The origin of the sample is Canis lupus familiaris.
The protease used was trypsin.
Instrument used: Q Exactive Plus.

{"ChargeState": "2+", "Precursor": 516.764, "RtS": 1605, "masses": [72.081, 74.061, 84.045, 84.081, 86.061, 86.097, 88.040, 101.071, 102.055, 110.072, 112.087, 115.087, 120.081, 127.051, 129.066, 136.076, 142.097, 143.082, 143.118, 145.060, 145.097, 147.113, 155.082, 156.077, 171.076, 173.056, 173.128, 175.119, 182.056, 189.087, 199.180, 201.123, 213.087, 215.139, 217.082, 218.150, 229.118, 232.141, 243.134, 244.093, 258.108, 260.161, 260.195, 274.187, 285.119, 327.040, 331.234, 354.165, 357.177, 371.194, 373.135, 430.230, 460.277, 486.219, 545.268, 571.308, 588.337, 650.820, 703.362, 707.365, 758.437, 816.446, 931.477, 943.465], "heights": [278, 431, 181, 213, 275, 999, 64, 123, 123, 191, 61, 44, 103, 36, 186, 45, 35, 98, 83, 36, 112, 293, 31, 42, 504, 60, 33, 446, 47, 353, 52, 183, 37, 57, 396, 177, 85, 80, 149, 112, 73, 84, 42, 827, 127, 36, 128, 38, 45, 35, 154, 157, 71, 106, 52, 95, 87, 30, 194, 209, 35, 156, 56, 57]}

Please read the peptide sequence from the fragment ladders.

From precursor m/z 516.764 and charge 2+, the neutral mass comes to 1031.513 Da.

y ladder as read from the C-terminus, with water plus a proton (19.018) as the base:
y1 147.113: +128.095 = K
y2 218.150: +71.037 = A
y3 331.234: +113.084 = L/I
y4 460.277: +129.043 = E
y5 588.337: +128.060 = Q
y6 703.362: +115.025 = D
y7 816.446: +113.084 = L/I
y8 931.477: +115.031 = D
The whole peptide (MH+) lies 101.04 above the last y ion, matching T

With a calculated mass of 1031.514 Da, TDLDQELAK is the matched peptide. The masses do not tell L from I, so that choice is not read from the ladders.

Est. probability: 99%
Matched peaks:
147.113: y1+
218.150: y2+
331.234: y3+
460.277: y4+
588.337: y5+
703.362: y6+
816.446: y7+
931.477: y8+
217.082: b2+
201.123: y2-NH3+
571.308: y5-NH3+
74.061: a1+
189.087: a2+
357.177: internal-LDQ
371.194: internal-QEL
373.135: internal-DQE
486.219: internal-LDQE
84.045: imm E-H2O
84.081: imm K-NH3
86.097: imm L/I
88.040: imm D
101.071: imm Q
102.055: imm E